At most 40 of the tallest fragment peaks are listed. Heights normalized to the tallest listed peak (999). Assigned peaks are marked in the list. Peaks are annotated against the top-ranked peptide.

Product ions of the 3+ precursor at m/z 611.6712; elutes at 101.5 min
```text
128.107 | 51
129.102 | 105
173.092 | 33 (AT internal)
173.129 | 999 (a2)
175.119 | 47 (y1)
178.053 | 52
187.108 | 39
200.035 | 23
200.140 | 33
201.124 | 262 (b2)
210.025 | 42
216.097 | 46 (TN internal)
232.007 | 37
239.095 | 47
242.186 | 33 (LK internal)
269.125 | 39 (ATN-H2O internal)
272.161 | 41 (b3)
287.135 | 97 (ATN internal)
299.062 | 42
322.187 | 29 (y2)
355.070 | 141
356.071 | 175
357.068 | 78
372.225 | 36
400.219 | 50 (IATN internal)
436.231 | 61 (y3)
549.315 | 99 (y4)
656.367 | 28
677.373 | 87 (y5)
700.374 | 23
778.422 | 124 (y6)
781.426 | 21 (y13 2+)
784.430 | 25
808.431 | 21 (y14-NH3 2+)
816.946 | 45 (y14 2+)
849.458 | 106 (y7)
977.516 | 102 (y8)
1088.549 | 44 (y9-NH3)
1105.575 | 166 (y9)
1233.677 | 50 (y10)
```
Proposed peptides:
* SIATNLKQQATQLNFR (secure)
Precursor error: +0.7 ppm | Backbone bonds with an ion: 12 of 15 | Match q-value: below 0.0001 | Protein match: Uncharacterized protein (LtaPh_3634700, A0A640KUV3) | Location: 67-82 | Organism: Leishmania tarentolae | Neutral mass: 1831.992 Da | Order not fixed by the main ion series: S1-I2, T4-L6

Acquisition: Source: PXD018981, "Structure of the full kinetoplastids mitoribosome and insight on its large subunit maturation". The study covers Leishmania tarentolae and Trypanosoma cruzi cruzi. Digested with trypsin. Measured on Q Exactive (HCD).